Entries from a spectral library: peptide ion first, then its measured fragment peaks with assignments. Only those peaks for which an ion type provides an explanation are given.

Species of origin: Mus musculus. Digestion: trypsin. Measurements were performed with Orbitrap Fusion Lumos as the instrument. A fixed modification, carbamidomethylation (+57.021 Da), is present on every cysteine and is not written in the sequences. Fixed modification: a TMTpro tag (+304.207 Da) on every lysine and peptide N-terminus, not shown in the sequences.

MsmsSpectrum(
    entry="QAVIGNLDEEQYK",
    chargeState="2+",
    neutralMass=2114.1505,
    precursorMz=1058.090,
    mass=[504.313,603.380,433.276,716.475,451.323,614.390,887.532,305.217,575.388,1399.712,742.453,405.282,871.488,476.319],
    int=[100,100,66,47,42,29,29,28,22,21,20,15,13,11],
    label=["b2","b3","b1","b4","y1","y2","b6","whole tag","a3","y9","y3","a1","y4","a2"]
)
Confidence in the match: almost certain

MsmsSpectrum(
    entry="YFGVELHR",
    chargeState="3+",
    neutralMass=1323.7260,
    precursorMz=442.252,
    mass=[120.081,468.280,175.119,554.307,672.372,110.072,305.217,425.262,440.282,615.349,710.401,312.180,136.077,295.153,102.056,536.295,653.381,158.093,251.150,537.283,268.652],
    int=[100,69,44,41,39,38,36,33,25,20,17,17,14,11,11,11,9,8,7,7,5],
    label=["imm(F)","b1","y1","y4","b3","imm(H)","whole tag","y3","a1","b2","y6","y2","imm(Y)","y2-NH3","imm(E)","y4-H2O","y5","y1-NH3","int. LH","y4-NH3","y4-H2O++"]
)
Confidence in the match: almost certain

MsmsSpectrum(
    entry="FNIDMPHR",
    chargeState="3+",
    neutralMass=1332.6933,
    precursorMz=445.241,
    mass=[566.328,409.232,452.285,175.120,540.273,104.053,655.301,305.216,120.081,424.290,110.072,235.120,538.335,312.179,794.439,205.120,392.206,295.152,158.093,679.414,777.416,207.125,229.119,112.087],
    int=[100,68,66,62,49,32,31,30,28,22,19,19,18,17,16,16,14,13,7,6,5,5,5,3],
    label=["b2","y3","b1","y1","y4","imm(M)","y5","whole tag","imm(F)","a1","imm(H)","int. PH","a2","y2","b4","y3++","y3-NH3","y2-NH3","y1-NH3","b3","b4-NH3","int. PH-CO","int. ID","imm(R-NH3)"]
)
Confidence in the match: almost certain

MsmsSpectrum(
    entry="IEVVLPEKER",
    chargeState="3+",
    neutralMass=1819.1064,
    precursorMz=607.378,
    mass=[962.562,646.412,745.487,547.344,1075.642,175.120,1174.708,1402.802,418.302,305.216,945.538,1273.783,858.566,717.484,158.093],
    int=[100,64,45,44,43,43,34,33,33,29,21,20,18,12,12],
    label=["y5","b3","b4","b2","y6","y1","y7","y9","b1","whole tag","y5-NH3","y8","b5","a4","y1-NH3"]
)
Confidence in the match: almost certain